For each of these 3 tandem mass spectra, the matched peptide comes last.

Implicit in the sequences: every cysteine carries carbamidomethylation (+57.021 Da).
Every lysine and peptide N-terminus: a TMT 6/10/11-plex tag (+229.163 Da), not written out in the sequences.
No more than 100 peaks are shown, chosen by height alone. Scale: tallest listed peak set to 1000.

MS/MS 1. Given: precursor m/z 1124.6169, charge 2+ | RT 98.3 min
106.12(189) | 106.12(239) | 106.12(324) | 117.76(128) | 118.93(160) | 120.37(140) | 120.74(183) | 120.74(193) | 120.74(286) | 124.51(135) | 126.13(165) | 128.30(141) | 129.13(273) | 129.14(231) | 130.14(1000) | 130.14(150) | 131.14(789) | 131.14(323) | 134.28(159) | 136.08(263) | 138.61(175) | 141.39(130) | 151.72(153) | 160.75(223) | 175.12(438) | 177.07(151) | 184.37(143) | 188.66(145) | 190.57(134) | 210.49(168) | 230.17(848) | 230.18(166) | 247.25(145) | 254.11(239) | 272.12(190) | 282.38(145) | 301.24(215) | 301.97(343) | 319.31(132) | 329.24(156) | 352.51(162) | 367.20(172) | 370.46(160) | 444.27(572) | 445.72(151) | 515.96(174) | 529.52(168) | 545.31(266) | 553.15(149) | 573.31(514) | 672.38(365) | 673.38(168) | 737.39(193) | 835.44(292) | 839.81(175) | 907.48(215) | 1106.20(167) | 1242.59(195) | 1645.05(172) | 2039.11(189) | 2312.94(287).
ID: VDEVYAVESLIPSSLLER
Confidence: 0.90
Interpreted peaks: {"126.13": "reporter", "129.13": "reporter", "129.14": "reporter", "130.14": "reporter", "130.14": "reporter", "131.14": "reporter", "131.14": "reporter", "136.08": "imm. Y", "175.12": "y1", "230.17": "whole tag", "254.11": "int PSS-H2O", "272.12": "int PSS", "301.24": "a1", "329.24": "b1", "444.27": "b2", "545.31": "a3", "573.31": "b3", "672.38": "b4", "673.38": "b4 M+1", "835.44": "b5"}

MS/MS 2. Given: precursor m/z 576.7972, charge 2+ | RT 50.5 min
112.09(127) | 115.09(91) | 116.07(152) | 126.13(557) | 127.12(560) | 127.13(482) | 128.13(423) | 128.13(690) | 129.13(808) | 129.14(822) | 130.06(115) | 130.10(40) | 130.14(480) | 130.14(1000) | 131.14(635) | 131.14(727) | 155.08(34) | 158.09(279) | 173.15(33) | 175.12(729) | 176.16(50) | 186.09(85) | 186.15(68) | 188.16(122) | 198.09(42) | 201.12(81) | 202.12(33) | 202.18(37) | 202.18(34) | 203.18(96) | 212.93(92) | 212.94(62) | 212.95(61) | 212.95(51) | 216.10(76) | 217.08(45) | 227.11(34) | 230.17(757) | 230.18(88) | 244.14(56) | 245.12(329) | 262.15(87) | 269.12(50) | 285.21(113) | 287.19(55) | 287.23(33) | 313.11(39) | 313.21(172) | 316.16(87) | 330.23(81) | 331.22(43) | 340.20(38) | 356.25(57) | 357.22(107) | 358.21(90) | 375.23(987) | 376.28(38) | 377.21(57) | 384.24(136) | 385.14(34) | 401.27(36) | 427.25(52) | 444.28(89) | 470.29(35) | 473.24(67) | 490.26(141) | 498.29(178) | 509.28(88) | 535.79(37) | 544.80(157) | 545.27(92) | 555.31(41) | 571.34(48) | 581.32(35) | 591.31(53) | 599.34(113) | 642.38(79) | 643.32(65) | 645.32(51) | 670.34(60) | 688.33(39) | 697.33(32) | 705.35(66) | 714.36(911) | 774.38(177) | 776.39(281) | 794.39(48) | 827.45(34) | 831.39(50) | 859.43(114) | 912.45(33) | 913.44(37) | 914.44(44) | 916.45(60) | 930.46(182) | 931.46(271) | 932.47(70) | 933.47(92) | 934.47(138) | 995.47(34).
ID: M(+15.99)ANTDLSR
Confidence: 0.99
Interpreted peaks: {"112.09": "imm. R-NH3", "126.13": "reporter", "127.12": "reporter", "127.13": "reporter", "128.13": "reporter", "128.13": "reporter", "129.13": "reporter", "129.14": "reporter", "130.14": "reporter", "130.14": "reporter", "131.14": "reporter", "131.14": "reporter", "158.09": "y1-NH3", "175.12": "y1", "230.17": "whole tag", "244.14": "y2-H2O", "245.12": "y2-NH3", "262.15": "y2", "357.22": "y3-H2O", "358.21": "y3-NH3", "375.23": "y3", "377.21": "b1", "384.24": "b2-CH4SO", "473.24": "y4-NH3", "490.26": "y4", "498.29": "b3-CH4SO", "544.80": "parent-CH4SO++", "591.31": "y5", "599.34": "b4-CH4SO", "645.32": "b4-H2O", "688.33": "y6-NH3", "705.35": "y6", "714.36": "b5-CH4SO", "776.39": "y7", "827.45": "b6-CH4SO"}

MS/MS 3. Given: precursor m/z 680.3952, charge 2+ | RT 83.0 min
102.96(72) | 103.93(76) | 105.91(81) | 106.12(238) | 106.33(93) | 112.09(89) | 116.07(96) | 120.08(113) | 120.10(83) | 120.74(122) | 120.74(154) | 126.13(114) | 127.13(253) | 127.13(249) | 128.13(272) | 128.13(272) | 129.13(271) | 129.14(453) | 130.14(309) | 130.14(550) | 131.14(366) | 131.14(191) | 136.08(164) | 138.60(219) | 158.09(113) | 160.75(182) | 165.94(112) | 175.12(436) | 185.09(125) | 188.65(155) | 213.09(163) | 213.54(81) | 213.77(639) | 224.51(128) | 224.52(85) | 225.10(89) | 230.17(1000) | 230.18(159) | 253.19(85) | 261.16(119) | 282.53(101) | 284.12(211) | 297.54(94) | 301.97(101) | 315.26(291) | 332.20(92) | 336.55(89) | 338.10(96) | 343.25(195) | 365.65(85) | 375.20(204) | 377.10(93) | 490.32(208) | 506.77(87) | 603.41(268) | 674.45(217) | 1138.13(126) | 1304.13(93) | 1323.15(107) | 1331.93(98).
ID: IFLAVPDAER
Confidence: 0.99
Interpreted peaks: {"112.09": "imm. R-NH3", "120.08": "imm. F", "126.13": "reporter", "127.13": "reporter", "127.13": "reporter", "128.13": "reporter", "128.13": "reporter", "129.13": "reporter", "129.14": "reporter", "130.14": "reporter", "130.14": "reporter", "131.14": "reporter", "131.14": "reporter", "158.09": "y1-NH3", "175.12": "y1", "230.17": "whole tag", "284.12": "int PDA", "315.26": "a1", "332.20": "int FLA", "343.25": "b1", "375.20": "y3", "490.32": "b2", "603.41": "b3", "674.45": "b4"}

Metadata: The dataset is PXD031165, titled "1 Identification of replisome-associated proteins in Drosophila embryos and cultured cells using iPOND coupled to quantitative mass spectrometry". Material from Drosophila melanogaster was analysed. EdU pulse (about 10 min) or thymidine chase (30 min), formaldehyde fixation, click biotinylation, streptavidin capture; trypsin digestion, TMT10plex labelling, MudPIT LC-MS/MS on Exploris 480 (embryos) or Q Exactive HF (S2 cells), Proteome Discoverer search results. Sample conditions: material: whole embryos; time: 3-5 h after egg laying (post-MZT); extract: iPOND streptavidin pull-down of EdU-labelled nascent chromatin; multiplexed conditions: EdU pulse and thymidine chase replicates. The sample was digested using trypsin. Fragmentation: HCD.